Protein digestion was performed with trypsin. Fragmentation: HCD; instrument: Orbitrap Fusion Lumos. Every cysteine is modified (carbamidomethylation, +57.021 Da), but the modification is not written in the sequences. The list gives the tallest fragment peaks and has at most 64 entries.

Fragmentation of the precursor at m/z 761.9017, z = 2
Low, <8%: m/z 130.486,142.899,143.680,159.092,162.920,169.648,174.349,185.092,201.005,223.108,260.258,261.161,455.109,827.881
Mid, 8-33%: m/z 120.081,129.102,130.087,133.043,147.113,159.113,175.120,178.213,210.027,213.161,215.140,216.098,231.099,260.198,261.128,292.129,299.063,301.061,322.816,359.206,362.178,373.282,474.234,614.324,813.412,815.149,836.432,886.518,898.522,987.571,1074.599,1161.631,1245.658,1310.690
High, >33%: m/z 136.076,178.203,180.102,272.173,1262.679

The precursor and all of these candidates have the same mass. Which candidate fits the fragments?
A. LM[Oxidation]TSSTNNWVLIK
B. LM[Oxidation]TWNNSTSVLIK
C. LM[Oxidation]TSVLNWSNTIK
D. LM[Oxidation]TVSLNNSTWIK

(A)

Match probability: 0.99
Annotated peaks: 129.102 [y(1)-H2O], 130.087 [y(1)-NH3], 147.113 [y(1)], 159.092 [imm(W)], 260.198 [y(2)], 261.128 [b(2)], 362.178 [b(3)], 373.282 [y(3)], 886.518 [y(7)], 987.571 [y(8)], 1074.599 [y(9)], 1161.631 [y(10)], 1245.658 [y(11)-NH3], 1262.679 [y(11)]